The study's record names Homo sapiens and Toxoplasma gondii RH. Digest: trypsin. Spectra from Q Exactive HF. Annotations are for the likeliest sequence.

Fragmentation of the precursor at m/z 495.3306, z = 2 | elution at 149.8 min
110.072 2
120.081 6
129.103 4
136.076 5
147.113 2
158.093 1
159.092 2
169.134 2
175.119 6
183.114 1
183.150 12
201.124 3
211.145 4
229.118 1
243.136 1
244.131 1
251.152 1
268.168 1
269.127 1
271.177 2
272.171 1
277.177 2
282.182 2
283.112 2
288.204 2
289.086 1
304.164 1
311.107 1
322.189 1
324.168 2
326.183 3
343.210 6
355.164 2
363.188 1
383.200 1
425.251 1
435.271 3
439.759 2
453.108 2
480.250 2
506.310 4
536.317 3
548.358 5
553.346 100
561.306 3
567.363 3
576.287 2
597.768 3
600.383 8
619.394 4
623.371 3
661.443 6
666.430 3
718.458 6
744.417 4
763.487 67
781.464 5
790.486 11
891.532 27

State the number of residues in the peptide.
It contains 9 residues.

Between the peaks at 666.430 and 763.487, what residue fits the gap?
For a gap of 97.057, the match is proline (P), with residue mass 97.053.

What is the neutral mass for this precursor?
Subtract 1.00728 from the m/z and multiply the result by 2: 988.647 Da.

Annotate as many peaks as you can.
y1	175.119
y3	343.210
y5	553.346
y5^2	277.177
y6	666.430
y7	763.487
y1-NH3	158.093
y3-NH3	326.183
y5-NH3	536.317
internal IP-CO	183.150
internal IP	211.145
internal LPA	282.182

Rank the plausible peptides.
LIPIPLPAR (confidence 99%)

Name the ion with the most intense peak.
For m/z 553.346, the assignment is y5: the last 5 residues (PLPAR), charge 1+.